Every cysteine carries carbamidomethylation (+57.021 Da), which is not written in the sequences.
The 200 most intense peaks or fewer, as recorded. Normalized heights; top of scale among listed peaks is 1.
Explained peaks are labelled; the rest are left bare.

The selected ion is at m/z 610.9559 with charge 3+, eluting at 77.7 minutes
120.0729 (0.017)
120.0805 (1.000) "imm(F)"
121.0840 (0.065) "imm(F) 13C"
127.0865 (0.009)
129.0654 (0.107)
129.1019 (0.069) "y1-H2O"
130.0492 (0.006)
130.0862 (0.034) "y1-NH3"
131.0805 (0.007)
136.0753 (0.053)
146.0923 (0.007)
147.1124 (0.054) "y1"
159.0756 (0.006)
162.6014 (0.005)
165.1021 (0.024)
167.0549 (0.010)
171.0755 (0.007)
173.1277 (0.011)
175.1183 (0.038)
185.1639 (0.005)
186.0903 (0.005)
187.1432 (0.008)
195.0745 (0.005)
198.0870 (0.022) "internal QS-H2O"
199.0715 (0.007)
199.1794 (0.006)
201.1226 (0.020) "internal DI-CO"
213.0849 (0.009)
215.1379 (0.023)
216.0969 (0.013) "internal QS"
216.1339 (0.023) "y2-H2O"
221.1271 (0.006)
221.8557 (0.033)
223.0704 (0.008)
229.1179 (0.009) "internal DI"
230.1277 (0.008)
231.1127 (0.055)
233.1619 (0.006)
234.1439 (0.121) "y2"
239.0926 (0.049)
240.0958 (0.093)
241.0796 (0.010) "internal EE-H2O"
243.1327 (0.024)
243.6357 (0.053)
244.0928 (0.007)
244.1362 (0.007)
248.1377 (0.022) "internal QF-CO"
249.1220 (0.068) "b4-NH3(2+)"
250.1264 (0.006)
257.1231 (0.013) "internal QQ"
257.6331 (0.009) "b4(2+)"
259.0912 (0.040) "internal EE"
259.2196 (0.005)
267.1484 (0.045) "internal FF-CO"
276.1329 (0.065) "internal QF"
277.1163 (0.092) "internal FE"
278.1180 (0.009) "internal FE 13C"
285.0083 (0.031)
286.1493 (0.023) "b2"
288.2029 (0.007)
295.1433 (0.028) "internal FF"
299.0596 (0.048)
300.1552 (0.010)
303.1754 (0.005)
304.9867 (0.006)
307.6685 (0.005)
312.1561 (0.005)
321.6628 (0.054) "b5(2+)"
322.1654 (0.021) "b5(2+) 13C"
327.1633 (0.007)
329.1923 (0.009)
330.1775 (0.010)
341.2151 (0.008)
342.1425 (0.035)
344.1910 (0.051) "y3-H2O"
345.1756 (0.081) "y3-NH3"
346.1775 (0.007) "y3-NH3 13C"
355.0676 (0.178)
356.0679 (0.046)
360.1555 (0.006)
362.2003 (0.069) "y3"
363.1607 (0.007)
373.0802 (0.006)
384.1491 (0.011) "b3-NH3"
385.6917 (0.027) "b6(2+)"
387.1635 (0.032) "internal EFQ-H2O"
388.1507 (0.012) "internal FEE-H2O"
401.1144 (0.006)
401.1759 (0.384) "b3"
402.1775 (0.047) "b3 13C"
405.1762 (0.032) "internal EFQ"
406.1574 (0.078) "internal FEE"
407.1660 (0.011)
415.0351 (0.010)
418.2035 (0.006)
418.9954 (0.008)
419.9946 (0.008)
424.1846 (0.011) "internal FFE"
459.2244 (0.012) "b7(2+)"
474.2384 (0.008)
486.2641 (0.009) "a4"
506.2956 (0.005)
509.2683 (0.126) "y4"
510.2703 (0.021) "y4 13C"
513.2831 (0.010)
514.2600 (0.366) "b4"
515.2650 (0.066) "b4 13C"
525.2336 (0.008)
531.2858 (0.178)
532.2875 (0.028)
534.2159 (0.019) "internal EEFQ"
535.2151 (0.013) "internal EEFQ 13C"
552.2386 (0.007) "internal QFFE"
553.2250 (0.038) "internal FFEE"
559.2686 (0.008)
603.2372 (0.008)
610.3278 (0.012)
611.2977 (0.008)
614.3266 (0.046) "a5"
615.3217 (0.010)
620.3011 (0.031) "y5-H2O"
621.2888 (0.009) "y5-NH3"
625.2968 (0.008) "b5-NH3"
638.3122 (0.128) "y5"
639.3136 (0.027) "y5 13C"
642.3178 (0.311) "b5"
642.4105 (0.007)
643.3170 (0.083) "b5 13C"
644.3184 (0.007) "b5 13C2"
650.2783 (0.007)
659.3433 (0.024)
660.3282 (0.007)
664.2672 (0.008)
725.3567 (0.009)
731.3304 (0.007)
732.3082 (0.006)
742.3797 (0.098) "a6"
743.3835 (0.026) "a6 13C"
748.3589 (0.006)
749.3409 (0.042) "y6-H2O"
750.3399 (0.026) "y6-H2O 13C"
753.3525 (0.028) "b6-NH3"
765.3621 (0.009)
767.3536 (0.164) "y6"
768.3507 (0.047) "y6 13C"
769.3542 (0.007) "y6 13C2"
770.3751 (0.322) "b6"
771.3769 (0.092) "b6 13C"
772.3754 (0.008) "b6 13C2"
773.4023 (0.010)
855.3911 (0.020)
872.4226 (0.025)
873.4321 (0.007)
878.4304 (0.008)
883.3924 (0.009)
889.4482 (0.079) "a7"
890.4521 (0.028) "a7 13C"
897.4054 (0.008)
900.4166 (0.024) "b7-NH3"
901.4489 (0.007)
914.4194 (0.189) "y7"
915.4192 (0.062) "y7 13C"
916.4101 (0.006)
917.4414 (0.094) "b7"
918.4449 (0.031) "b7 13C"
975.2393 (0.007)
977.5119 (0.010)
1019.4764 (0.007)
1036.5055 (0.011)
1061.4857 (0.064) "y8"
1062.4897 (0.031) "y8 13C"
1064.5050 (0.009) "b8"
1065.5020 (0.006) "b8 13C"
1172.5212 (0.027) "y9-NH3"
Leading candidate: REDIQQFFEEFQSK
Probability: 0.99
Modifications: none; Elemental formula: C82H119N21O27; Error: -6.9 ppm; Protein match: Putative E3 ubiquitin-protein ligase UBR7 (Ubr7, Q8BU04); Organism: Mus musculus

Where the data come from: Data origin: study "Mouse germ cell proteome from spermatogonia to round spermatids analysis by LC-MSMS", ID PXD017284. This one is from Mus musculus. The sample: material: male germ cells; fraction: fraction 1. Protease: trypsin. Instrument: Q Exactive HF (fragmentation by HCD).